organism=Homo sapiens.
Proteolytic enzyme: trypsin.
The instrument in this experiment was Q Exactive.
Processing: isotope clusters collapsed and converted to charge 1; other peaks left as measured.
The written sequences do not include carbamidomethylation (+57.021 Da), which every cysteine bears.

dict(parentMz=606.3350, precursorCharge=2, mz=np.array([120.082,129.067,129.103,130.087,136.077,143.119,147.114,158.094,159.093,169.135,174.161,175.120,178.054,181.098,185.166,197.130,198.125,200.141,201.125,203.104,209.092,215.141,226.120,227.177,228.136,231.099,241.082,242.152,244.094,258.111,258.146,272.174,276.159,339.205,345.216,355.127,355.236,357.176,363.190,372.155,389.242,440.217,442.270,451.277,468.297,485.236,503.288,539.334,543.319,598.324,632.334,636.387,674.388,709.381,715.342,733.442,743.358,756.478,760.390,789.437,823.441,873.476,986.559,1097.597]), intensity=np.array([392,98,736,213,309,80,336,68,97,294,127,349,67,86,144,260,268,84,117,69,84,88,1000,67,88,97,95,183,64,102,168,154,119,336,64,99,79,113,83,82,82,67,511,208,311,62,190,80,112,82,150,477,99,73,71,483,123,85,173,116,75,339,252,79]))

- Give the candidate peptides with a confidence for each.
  {"PQLLQENLEK": "99%"}

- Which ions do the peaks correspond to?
  129.103,y1-H2O
130.087,y1-NH3
147.114,y1
198.125,a2
209.092,b2-NH3
226.120,b2
258.146,y2-H2O
276.159,y2
339.205,b3
355.236,int(QLL)
372.155,int(QEN)
389.242,y3
485.236,int(LQEN)
503.288,y4
632.334,y5
743.358,y6-NH3
760.390,y6
823.441,b7
873.476,y7
986.559,y8
1097.597,y9-NH3

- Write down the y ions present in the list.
  y1, y2, y3, y4, y5, y6, y7 and y8.

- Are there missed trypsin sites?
  Count: 0.

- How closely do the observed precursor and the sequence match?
  Error in ppm: -0.3 (calculated m/z 606.3352).

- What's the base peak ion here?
  The peak at m/z 226.120 is assigned to b2, which represents the first 2 residues (PQ), charge 1+.